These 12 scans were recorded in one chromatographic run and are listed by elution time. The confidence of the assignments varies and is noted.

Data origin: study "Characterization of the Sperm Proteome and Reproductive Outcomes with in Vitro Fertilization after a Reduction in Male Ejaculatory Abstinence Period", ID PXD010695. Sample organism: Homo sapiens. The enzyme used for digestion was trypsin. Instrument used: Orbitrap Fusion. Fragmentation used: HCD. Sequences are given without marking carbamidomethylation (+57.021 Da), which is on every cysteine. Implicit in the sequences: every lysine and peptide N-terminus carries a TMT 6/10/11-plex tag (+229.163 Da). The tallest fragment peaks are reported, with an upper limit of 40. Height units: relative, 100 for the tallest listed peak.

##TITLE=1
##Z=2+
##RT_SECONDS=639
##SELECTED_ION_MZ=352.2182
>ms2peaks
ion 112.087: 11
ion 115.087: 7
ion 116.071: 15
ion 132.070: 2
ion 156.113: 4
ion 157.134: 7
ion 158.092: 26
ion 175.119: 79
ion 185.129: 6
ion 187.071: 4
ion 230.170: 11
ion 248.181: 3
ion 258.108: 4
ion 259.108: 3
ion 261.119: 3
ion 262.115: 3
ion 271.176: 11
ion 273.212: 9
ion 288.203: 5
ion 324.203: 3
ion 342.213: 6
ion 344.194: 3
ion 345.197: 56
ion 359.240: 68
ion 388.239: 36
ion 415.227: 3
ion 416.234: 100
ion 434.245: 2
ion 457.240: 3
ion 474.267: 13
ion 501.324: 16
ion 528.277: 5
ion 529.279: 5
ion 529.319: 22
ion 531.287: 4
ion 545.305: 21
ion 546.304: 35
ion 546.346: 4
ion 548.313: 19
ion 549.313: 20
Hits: none found

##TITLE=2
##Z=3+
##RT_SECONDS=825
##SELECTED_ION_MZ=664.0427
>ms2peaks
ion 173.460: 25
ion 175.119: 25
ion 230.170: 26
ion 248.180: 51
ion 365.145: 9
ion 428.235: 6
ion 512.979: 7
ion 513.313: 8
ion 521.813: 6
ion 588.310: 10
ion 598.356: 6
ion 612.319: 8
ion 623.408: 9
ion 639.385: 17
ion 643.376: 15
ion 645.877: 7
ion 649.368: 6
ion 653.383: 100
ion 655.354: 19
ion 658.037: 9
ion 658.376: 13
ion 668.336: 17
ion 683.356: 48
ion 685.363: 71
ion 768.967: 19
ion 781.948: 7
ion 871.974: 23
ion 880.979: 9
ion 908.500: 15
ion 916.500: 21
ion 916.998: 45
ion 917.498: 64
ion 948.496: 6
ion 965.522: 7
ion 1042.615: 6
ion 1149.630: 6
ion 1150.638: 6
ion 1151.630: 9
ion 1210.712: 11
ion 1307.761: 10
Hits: none found

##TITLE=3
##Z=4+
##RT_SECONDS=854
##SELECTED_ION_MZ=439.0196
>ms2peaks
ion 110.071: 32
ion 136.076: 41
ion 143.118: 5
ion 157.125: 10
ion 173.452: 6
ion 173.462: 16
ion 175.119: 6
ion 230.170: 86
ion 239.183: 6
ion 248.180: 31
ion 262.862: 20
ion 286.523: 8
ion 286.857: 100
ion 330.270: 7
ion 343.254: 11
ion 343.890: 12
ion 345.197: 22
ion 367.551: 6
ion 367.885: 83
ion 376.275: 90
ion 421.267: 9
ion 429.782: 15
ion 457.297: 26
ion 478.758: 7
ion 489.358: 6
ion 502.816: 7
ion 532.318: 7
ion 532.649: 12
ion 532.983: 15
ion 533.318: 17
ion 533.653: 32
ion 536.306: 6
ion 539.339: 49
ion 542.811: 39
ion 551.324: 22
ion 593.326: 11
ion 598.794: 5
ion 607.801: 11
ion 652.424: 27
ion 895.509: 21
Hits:
1. RKDQDIYK	likely, 65%
Peaks accounted for: 286.857 = b3(3+); 376.275 = y1; 230.170 = whole tag; 367.885 = b5(3+); 539.339 = y2; 136.076 = immonium Y; 542.811 = b5-NH3(2+); 652.424 = y3; 551.324 = b5(2+); 895.509 = y5; 429.782 = b3(2+); 421.267 = b3-NH3(2+)

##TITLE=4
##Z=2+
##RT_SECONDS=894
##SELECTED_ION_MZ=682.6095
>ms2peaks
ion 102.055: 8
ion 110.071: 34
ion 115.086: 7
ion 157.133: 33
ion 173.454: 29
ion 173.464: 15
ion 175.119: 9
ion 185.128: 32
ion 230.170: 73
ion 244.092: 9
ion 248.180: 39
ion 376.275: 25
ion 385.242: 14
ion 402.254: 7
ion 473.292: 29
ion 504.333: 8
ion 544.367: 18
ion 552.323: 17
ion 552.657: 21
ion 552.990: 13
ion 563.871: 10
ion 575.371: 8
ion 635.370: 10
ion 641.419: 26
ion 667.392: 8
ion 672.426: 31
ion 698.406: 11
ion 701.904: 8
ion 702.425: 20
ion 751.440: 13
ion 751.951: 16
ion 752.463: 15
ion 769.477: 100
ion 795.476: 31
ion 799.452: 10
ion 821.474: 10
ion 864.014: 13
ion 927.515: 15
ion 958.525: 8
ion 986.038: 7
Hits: none found

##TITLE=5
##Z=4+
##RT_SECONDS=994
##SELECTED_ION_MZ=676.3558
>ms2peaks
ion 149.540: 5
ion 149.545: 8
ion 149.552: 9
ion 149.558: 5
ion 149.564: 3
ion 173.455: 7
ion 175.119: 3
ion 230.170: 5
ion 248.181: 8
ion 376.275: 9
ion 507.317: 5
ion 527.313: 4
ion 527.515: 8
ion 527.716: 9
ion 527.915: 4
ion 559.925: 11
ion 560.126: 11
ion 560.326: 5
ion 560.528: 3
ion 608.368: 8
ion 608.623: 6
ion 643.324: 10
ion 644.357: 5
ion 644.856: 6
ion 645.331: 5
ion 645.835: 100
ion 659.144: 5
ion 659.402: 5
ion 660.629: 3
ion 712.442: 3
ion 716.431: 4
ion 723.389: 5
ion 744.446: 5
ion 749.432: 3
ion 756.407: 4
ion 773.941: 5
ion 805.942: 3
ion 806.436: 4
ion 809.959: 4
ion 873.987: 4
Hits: no reliable match

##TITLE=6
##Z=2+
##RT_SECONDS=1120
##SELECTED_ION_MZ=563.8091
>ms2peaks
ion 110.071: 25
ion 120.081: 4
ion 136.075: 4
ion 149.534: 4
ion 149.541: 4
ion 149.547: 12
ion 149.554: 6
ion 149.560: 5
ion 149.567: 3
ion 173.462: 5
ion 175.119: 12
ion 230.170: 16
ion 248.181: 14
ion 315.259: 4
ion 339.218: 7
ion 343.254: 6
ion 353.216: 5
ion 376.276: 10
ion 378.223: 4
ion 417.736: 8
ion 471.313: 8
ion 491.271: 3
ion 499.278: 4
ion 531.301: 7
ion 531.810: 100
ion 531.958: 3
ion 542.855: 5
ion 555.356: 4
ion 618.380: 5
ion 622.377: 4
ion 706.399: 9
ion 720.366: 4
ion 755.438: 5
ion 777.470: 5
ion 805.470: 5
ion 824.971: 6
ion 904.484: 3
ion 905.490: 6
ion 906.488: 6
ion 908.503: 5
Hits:
1. IAYEVM(+15.99)R	likely, 70%
Peaks accounted for: 531.810 = prec-CH4SO(2+); 230.170 = whole tag; 175.119 = y1; 706.399 = b4; 343.254 = b1; 777.470 = a5; 805.470 = b5; 720.366 = y6-CH4SO; 136.075 = immonium Y; 315.259 = a1

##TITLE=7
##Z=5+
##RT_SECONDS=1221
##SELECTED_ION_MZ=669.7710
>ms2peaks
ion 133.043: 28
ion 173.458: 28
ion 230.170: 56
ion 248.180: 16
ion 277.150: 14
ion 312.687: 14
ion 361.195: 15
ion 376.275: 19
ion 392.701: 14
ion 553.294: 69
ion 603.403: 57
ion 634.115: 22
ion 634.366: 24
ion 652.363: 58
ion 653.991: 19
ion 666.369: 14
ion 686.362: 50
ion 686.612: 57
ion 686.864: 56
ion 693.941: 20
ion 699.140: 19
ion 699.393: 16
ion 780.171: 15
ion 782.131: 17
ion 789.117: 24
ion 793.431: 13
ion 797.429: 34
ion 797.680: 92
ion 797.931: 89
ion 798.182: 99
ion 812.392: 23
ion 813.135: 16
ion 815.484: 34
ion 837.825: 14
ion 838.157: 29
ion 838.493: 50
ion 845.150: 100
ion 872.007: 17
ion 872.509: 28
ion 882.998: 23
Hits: no confident match

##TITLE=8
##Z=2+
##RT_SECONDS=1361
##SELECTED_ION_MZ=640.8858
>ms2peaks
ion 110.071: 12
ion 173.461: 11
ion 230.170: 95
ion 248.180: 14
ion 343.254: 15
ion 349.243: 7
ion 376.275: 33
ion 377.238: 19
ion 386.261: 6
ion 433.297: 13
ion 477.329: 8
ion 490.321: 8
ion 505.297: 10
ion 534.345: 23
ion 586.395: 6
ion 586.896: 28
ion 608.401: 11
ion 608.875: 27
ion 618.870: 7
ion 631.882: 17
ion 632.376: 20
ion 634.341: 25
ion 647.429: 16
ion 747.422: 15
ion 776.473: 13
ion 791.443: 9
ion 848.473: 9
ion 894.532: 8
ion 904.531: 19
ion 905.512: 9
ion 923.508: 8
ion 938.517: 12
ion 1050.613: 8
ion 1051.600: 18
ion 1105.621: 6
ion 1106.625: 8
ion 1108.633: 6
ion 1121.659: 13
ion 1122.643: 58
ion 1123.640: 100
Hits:
1. FQEITGK	probable, 90%
Peaks accounted for: 230.170 = whole tag; 376.275 = y1; 634.341 = b3; 534.345 = y3; 632.376 = prec-NH3(2+); 377.238 = b1; 904.531 = y6; 631.882 = prec-H2O(2+); 647.429 = y4; 747.422 = b4; 433.297 = y2; 776.473 = y5; 505.297 = b2; 848.473 = b5; 349.243 = a1

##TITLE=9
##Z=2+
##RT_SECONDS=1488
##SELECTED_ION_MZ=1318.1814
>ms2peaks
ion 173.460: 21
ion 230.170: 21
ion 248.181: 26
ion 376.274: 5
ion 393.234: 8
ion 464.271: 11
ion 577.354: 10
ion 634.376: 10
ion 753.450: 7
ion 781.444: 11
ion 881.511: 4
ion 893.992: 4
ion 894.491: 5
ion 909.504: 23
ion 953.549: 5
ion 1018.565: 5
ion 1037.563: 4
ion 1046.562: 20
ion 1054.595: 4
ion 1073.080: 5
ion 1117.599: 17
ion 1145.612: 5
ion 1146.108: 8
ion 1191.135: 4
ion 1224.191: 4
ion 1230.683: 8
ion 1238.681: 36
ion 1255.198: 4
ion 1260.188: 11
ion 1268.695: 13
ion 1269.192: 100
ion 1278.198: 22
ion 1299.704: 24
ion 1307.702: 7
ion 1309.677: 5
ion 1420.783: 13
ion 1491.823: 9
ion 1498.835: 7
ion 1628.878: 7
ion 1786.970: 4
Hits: none found

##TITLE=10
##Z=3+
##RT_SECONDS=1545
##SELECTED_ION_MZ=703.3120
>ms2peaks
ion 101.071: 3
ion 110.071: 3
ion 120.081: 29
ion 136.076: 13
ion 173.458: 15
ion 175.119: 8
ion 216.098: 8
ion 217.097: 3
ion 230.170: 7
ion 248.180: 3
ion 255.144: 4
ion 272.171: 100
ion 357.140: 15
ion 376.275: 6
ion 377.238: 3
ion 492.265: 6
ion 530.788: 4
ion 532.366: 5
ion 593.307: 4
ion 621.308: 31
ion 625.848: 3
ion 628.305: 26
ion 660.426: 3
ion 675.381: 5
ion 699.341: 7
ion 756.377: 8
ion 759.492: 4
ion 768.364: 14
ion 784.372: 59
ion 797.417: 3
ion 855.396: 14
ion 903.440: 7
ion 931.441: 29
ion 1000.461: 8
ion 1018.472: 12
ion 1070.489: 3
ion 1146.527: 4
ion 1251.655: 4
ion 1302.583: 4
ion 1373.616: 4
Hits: no reliable match

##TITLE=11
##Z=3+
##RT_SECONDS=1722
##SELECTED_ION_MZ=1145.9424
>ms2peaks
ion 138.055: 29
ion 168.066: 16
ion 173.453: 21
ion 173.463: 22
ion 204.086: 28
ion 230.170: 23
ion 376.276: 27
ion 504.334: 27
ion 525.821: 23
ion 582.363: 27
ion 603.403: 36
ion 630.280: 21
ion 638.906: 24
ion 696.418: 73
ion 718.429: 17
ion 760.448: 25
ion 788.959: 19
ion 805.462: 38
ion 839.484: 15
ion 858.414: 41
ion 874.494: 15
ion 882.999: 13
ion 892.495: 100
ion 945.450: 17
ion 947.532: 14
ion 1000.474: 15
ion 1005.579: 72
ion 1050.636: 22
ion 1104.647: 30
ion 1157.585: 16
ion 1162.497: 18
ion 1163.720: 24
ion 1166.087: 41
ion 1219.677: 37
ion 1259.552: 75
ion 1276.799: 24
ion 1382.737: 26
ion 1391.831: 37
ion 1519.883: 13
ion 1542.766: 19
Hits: unknown

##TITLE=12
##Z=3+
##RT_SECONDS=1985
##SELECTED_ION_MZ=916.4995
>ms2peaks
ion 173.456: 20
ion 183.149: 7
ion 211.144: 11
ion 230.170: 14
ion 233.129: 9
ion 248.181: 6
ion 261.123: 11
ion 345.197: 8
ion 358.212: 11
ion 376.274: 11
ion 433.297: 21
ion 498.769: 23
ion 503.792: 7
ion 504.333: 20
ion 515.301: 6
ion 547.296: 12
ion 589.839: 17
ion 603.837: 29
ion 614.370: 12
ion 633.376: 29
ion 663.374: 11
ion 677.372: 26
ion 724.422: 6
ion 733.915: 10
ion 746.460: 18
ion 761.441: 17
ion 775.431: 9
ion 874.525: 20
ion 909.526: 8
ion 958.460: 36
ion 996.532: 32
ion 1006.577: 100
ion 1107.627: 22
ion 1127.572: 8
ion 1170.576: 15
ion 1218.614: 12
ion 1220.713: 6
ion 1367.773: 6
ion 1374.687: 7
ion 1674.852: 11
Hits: unknown